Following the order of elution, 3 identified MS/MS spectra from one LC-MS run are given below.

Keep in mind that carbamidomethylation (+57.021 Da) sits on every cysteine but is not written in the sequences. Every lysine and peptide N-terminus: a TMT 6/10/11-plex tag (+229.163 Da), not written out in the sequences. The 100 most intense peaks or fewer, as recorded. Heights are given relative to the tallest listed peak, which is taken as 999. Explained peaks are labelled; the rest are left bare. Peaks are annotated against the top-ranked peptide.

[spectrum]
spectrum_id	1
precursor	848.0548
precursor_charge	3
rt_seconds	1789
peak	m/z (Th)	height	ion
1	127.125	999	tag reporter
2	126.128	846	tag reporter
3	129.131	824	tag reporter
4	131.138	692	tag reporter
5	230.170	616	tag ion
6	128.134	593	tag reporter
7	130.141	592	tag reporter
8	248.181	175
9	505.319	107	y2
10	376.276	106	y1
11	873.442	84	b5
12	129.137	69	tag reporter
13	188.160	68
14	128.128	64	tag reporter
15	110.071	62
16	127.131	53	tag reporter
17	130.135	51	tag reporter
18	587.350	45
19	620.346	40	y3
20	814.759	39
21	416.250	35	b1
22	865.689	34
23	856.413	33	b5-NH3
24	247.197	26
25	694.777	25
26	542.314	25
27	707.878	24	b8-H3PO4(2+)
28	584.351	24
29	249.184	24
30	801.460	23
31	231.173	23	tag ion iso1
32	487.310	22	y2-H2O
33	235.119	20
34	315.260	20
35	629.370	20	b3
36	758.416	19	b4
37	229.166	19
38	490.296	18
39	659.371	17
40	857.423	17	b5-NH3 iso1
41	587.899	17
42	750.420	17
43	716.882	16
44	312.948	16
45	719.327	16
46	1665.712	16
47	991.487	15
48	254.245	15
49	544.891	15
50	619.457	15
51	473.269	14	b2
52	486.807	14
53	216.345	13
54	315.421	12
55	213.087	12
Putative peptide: WGREDKS(+79.97)DQS(+79.97)DDEK - 0.99
Mods: phosphorylation on S7 and phosphorylation on S10
Formula: C92[13C]12H165N24[15N]3O42P2
Share of listed intensity explained: 87%
Protein match: RNA polymerase-associated protein LEO1 (LEO1, Q8WVC0)
Organism: Homo sapiens
Precursor neutral mass: 2541.143 Da
Order taken from the database: K6-D11

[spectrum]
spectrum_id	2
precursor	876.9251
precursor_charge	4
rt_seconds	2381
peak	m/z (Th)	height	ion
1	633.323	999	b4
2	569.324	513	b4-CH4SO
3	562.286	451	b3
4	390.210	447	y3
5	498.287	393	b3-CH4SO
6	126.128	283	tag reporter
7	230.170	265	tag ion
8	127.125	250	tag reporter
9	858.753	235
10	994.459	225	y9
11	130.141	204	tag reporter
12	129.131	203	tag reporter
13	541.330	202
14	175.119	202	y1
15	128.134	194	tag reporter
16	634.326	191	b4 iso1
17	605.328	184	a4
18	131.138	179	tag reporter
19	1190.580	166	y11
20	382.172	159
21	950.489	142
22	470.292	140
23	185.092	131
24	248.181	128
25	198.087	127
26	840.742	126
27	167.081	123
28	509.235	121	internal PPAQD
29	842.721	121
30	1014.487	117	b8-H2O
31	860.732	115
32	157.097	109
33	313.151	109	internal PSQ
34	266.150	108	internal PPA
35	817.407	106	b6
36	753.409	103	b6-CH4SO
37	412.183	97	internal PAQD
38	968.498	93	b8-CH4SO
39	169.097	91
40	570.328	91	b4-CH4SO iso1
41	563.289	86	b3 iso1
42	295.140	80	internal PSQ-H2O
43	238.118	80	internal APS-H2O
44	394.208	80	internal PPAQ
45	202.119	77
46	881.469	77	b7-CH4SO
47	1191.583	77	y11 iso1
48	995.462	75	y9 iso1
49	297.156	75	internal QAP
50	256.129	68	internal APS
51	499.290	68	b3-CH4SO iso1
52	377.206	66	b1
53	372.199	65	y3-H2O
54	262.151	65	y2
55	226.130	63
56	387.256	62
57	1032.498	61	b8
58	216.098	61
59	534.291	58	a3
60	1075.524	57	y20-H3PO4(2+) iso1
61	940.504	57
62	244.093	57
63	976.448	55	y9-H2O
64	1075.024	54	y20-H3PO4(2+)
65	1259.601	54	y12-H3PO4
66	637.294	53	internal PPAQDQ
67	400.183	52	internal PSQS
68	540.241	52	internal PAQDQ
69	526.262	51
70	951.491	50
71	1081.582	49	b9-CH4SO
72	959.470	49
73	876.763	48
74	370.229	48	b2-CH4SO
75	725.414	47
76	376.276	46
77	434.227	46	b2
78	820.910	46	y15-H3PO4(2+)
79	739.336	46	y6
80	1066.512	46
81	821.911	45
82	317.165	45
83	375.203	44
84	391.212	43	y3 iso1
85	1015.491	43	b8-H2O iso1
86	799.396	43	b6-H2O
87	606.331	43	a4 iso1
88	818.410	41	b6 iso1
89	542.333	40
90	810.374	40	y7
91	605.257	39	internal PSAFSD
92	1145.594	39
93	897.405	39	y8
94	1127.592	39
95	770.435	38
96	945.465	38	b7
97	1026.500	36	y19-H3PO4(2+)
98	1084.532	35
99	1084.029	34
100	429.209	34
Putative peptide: M(+15.99)GQAPSQSLLPPAQDQPRS(+79.97)PVPSAFSDQSR - 0.99
Mods: oxidation on M1 and phosphorylation on S19
Formula: C143[13C]4H236N42[15N]O52PS
Share of listed intensity explained: 73%
Protein match: Serine/arginine repetitive matrix protein 2 (SRRM2, Q9UQ35)
Organism: Homo sapiens
Precursor neutral mass: 3503.671 Da
Order taken from the database: P5-S6, L9-S19, P20-V21, F25-D27

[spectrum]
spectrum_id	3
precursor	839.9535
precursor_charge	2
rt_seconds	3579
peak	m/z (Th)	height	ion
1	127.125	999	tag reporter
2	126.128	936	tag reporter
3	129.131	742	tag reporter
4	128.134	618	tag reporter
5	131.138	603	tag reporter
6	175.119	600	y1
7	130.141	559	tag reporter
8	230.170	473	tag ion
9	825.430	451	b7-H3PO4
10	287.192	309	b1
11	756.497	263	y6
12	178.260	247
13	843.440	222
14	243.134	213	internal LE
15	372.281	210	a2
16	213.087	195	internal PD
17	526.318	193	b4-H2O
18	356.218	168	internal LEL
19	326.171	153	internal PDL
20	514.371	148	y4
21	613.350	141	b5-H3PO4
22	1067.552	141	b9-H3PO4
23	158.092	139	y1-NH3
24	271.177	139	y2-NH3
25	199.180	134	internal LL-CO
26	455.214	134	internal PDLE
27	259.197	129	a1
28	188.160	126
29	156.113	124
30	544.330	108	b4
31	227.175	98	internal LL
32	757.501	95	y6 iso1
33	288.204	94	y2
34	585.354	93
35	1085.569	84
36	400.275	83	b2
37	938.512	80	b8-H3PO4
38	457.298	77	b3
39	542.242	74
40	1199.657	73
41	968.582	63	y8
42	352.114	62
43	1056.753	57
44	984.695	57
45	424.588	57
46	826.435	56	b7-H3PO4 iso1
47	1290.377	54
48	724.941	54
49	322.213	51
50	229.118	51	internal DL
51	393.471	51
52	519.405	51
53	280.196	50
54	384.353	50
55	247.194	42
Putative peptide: GLGSS(+79.97)PDLELLLR - 0.95
Mods: phosphorylation on S5
Formula: C68[13C]4H125N17[15N]O25P
Share of listed intensity explained: 85%
Protein match: Solute carrier family 35 member C2 (SLC35C2, Q9NQQ7)
Organism: Homo sapiens
Precursor neutral mass: 1677.892 Da
Order taken from the database: P6-D7, L8-E9

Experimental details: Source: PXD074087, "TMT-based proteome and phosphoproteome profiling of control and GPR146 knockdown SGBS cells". The sample material stems from Homo sapiens. The study asks how the orphan receptor GPR146 shapes protein abundance and phosphorylation signalling in human SGBS preadipocytes. Control and GPR146 knockdown cells (three replicates each) were multiplexed with TMT6plex and analysed as total proteome input and as TiO2-enriched phosphopeptides, each fractionated by high-pH reversed phase. Urea lysis, TCEP/chloroacetamide, Lys-C/trypsin digestion, HLB desalting; TiO2 phosphopeptide enrichment; TMT6plex labelling, pooling, high-pH RP fractionation; nLC1000 with 50 cm EasySpray C18, 70 min gradient, Orbitrap Fusion Lumos DDA positive mode, HCD. Experimental condition: strain: SGBS; material: preadipocyte cells; extract: TiO2-enriched phosphopeptides; multiplexed conditions: control and GPR146 knockdown, 3 replicates each. For digestion, trypsin was used. Spectra were recorded on Orbitrap Fusion Lumos using HCD fragmentation.